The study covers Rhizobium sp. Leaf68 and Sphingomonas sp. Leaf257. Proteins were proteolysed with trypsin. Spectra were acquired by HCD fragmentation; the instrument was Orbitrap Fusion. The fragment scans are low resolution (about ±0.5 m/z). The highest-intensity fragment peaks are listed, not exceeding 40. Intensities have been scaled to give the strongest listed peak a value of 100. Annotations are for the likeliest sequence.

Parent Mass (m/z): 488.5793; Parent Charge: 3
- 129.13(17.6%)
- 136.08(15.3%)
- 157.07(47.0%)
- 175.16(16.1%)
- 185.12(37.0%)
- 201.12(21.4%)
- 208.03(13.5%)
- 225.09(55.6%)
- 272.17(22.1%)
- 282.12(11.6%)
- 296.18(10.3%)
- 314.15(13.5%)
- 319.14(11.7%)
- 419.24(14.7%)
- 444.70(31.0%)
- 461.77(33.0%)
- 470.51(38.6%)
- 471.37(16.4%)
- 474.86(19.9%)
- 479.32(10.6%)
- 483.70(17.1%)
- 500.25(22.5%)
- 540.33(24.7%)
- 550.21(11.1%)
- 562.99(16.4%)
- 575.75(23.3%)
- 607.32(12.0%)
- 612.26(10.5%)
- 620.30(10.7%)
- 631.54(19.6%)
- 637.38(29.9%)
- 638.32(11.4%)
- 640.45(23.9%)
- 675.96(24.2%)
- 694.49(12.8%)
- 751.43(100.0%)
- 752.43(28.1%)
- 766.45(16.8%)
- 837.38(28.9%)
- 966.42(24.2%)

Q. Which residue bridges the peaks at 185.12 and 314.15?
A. Subtraction gives 129.03, which matches the residue mass of glutamate (E) (129.04).

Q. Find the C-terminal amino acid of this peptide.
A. That is arginine (R).

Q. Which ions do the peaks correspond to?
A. y1 at 175.16, y2 at 272.17, y5 at 500.25, y6 at 637.38, y6 2+ at 319.14, y7 at 766.45, y8 at 837.38, y8 2+ at 419.24, y9 at 966.42, y9 2+ at 483.70, y10 2+ at 540.33, y11 2+ at 575.75, y12 2+ at 640.45, y13 2+ at 675.96, b2 at 185.12, b3 at 314.15, y6-NH3 at 620.30, y9-H2O 2+ at 474.86, b3-H2O at 296.18, y1-H2O or a2 at 157.07, y6 isotope at 638.32

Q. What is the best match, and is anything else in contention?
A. LAEAIEAEHGNGPR
Est. probability: 0.99

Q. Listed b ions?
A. b2 and b3.

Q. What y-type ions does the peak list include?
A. y1, y2, y5, y6, y7, y8, y9, y10, y11, y12 and y13.

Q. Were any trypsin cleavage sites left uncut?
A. No, none.